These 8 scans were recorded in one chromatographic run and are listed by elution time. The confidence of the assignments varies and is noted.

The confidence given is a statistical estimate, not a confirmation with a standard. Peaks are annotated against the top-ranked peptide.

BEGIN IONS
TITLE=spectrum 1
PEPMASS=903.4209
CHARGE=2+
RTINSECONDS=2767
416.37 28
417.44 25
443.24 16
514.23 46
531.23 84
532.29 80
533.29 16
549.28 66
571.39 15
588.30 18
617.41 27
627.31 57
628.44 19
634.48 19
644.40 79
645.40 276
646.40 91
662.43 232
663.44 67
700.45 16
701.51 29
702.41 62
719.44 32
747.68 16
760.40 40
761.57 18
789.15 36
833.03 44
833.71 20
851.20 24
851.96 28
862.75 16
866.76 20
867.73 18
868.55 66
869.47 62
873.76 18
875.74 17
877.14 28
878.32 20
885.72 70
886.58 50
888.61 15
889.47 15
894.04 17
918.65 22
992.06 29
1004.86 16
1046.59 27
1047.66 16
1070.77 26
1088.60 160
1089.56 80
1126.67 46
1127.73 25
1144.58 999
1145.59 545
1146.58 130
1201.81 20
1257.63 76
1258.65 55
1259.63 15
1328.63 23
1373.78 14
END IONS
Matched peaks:
- y5, 646.40
- y6, 760.40
- y10, 1144.58
- y11, 1257.63
- y12, 1328.63
- y14++, 789.15
- b5, 549.28
- b6, 662.43
- b10, 1046.59
- y10-H2O, 1126.67
- b5-H2O, 531.23
- b6-H2O, 644.40
- b6-NH3, 645.40
- b6 M+1, 663.44
- y6 M+1, 761.57
- b10 M+1, 1047.66
- y10-H2O M+1, 1127.73
- y10 M+1, 1145.59
- y11 M+1, 1258.65
Putative IDs:
1) DNFTAIPEGTNGVE[Carbamidomethyl]ER [35%]
2) DNFTAIPEGTNGVEE[Carbamidomethyl]R [30%]
Precursor neutral mass: 1804.827 Da

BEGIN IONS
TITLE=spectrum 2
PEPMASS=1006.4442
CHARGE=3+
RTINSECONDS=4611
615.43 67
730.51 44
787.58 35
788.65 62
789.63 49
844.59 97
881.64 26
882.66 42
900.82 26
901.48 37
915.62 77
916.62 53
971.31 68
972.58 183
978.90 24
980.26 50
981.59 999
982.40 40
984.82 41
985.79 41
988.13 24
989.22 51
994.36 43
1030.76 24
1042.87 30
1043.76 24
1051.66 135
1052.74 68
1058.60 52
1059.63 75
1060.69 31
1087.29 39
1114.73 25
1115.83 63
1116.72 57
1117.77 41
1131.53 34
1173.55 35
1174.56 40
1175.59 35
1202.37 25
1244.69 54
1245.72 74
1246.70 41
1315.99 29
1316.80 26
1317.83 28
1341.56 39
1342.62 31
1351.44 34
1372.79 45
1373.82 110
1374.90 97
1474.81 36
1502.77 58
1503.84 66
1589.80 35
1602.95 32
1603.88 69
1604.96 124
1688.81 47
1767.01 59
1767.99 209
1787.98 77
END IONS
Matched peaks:
- y5, 615.43
- y6, 730.51
- y7, 844.59
- y8, 915.62
- b13, 1502.77
- y8 M+1, 916.62
- b13 M+1, 1503.84
Putative IDs:
1) SDFEEN[Deamidated]GSM[Oxidation]DNVC[Carbamidomethyl]LFLNLANDPTIER [45%]
2) SDFEENGSM[Oxidation]DN[Deamidated]VC[Carbamidomethyl]LFLNLANDPTIER [5%]
Precursor neutral mass: 3016.311 Da

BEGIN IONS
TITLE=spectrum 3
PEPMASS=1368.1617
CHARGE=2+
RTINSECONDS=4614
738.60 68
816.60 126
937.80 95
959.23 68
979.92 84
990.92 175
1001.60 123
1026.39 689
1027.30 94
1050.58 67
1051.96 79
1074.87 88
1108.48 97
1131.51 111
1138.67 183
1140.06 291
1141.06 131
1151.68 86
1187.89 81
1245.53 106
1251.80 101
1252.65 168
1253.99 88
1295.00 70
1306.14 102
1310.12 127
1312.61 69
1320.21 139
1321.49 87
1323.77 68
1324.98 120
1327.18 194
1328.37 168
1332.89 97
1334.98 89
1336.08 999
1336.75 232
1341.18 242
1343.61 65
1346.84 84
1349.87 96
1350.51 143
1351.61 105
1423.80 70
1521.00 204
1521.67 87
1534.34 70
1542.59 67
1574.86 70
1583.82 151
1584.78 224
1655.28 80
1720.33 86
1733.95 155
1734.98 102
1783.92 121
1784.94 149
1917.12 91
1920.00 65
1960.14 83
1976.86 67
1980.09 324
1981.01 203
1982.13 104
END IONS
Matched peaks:
- y6, 816.60
- y8, 1001.60
- y9, 1138.67
- y10, 1251.80
- y12, 1423.80
- y13, 1583.82
- y15, 1783.92
- y17, 1980.09
- y18++, 1026.39
- y20++, 1140.06
- b12, 1312.61
- b16, 1734.98
- b18, 1920.00
- b7-H2O, 738.60
- y15 M+1, 1784.94
- y17 M+1, 1981.01
Putative IDs:
1) N[Deamidated]LLDIDAPVTVC[Carbamidomethyl]GDIHGQFFDLM[Oxidation]K [65%]
2) NLLDIDAPVTVC[Carbamidomethyl]GDIHGQFFDLM[Oxidation]K with an M+1 precursor [25%]
Precursor neutral mass: 2734.309 Da

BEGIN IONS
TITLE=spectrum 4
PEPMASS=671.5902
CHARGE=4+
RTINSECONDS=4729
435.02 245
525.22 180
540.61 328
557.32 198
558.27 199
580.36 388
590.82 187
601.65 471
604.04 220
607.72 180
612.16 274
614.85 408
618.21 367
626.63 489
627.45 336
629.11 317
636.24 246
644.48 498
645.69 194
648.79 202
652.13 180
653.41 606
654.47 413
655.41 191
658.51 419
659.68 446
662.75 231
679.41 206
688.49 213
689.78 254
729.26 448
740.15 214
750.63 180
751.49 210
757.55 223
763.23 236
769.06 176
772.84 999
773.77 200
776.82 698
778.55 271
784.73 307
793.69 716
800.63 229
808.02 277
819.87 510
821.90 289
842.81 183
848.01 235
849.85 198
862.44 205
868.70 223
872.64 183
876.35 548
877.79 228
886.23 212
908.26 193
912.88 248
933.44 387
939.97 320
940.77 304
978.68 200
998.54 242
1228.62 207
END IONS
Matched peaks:
- y4, 580.36
- y5, 679.41
- y6, 778.55
- y8, 978.68
- y11++, 652.13
- y13++, 729.26
- y14++, 793.69
- y16++, 872.64
- y17++, 908.26
- b11, 868.70
- b16++, 662.75
- b10-H2O, 751.49
- b14-H2O++, 540.61
- b16-H2O++, 653.41
Putative IDs:
1) EAAAAAAAAAVASAEPGNPLEAVVFEER with an M+1 precursor [65%]
2) EAAAAAAAAAVASAEPGN[Deamidated]PLEAVVFEER [25%]
Precursor neutral mass: 2682.332 Da (M+1 peak)

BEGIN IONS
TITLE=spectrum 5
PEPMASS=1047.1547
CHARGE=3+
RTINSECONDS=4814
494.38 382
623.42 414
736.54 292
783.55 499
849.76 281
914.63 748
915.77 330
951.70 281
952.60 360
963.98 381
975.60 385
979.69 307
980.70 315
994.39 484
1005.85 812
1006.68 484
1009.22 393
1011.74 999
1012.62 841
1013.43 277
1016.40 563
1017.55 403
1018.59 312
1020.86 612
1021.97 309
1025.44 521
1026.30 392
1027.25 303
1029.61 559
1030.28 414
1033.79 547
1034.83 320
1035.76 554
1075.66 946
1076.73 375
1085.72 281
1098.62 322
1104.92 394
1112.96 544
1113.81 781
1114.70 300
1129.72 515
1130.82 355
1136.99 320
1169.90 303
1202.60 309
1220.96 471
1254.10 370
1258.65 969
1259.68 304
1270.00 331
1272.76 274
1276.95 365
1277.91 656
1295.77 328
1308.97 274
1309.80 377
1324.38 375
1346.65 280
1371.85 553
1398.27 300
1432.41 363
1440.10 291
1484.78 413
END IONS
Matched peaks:
- y4, 494.38
- y5, 623.42
- y6, 736.54
- y7, 849.76
- y11, 1309.80
- y19++, 1113.81
- y22++, 1277.91
- y24++, 1398.27
- b8, 914.63
- b10, 1129.72
- b21++, 1202.60
- b11-NH3, 1272.76
- b8 M+1, 915.77
- b10 M+1, 1130.82
Putative IDs:
1) SQELQSQLSQC[Carbamidomethyl]NNALEN[Deamidated]SEELLEFATR [60%]
2) SQELQSQLSQC[Carbamidomethyl]NN[Deamidated]ALENSEELLEFATR [5%]
3) SQELQSQLSQC[Carbamidomethyl]N[Deamidated]NALENSEELLEFATR [5%]
Precursor neutral mass: 3138.442 Da

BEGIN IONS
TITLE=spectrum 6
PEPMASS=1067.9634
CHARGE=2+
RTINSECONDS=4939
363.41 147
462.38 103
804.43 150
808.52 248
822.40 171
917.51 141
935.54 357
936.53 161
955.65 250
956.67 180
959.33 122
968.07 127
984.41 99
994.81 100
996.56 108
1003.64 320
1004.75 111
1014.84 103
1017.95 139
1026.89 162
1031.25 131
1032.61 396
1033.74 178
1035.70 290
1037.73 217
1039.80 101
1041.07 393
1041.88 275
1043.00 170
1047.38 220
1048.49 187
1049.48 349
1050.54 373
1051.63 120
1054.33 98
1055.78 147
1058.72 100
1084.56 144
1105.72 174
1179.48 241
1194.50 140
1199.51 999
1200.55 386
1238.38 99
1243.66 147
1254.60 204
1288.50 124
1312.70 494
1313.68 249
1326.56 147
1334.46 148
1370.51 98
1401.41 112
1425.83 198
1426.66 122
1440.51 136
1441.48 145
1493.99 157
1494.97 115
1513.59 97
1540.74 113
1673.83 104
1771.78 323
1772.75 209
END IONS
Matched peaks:
- y3, 363.41
- y4, 462.38
- y7, 808.52
- y8, 955.65
- y9, 1084.56
- y10, 1199.51
- y11, 1312.70
- y12, 1425.83
- y13, 1540.74
- b7, 822.40
- b8, 935.54
- b9, 1050.54
- b10, 1179.48
- b11, 1326.56
- b15, 1771.78
- b7-H2O, 804.43
- b8-H2O, 917.51
- b9-H2O, 1032.61
- precursor-H2O++, 1058.72
- b8 M+1, 936.53
- y8 M+1, 956.67
- b9-H2O M+1, 1033.74
- b9 M+1, 1051.63
- y10 M+1, 1200.55
- y11 M+1, 1313.68
- y12 M+1, 1426.66
- b15 M+1, 1772.75
Putative IDs:
1) GEEYDDLLDEFM[Oxidation]QAVTDK with an M+1 precursor [99%]
Formula: C91H136N20O37S
Calculated mass: 2132.9096 Da
Precursor neutral mass: 2133.912 Da (M+1 peak)
Order taken from the database: G1-D5, M12-A14, T16-K18

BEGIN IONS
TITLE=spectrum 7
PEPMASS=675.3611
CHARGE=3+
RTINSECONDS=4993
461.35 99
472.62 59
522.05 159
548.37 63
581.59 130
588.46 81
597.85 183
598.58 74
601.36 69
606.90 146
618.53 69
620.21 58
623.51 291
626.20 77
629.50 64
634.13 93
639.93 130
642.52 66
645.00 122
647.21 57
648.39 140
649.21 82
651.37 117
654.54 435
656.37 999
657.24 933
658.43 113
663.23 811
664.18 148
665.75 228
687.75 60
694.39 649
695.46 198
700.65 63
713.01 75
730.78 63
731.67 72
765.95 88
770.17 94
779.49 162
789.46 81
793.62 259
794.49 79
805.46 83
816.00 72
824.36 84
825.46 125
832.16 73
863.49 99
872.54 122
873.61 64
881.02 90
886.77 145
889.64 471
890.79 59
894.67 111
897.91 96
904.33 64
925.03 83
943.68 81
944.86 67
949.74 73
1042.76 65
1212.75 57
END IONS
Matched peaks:
- y4, 623.51
- y5, 694.39
- y6, 793.62
- y7, 894.67
- y16++, 881.02
- b5, 548.37
- b9, 943.68
- b9++, 472.62
- b10, 1042.76
- b10++, 522.05
- b16++, 832.16
- b17++, 925.03
- b12-H2O, 1212.75
- b13-H2O++, 656.37
- b13++ or y12-H2O++, 665.75
- y5 M+1, 695.46
- y6 M+1, 794.49
Putative IDs:
1) VYIATQGPIVSTVADFWR with an M+1 precursor [99%]
Formula: C95H143N23O26
Calculated mass: 2022.0575 Da
Precursor neutral mass: 2023.061 Da (M+1 peak)
Order taken from the database: V1-Y2, I3-T5, Q6-I9, D15-F16

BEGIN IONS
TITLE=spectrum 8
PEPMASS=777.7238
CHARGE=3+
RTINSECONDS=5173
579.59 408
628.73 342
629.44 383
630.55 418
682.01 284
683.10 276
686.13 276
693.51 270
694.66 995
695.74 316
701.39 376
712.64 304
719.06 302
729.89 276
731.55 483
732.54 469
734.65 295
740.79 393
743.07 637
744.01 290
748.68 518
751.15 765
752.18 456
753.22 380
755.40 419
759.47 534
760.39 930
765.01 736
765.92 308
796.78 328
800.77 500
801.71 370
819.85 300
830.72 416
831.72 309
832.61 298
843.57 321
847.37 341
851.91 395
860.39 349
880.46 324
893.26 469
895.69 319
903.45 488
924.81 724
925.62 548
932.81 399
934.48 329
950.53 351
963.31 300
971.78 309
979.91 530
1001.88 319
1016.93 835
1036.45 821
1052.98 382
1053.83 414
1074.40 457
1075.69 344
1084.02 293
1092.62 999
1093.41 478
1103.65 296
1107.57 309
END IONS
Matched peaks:
- y5, 630.55
- y6, 731.55
- y7, 830.72
- y19++, 1001.88
- b8, 701.39
- b15++, 694.66
- b16++, 751.15
- b17++, 800.77
- b22++, 1092.62
Putative IDs:
1) EAGAGDAEADQGIAMLVTQELLK with an M+1 precursor [60%]
2) EAGAGDAEADQ[Deamidated]GIAMLVTQELLK [20%]
Precursor neutral mass: 2330.150 Da (M+1 peak)

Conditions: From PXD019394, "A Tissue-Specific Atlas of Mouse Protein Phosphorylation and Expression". The sample originates from Mus musculus. Conditions of this sample: run type: fraction series; material: brain; extract: whole proteome, in-gel tryptic digest; fraction: 7. The proteins were cleaved with trypsin. MS2 spectra: CID, acquired on LTQ Orbitrap. Low-resolution MS/MS; allow 0.5 m/z on fragment masses.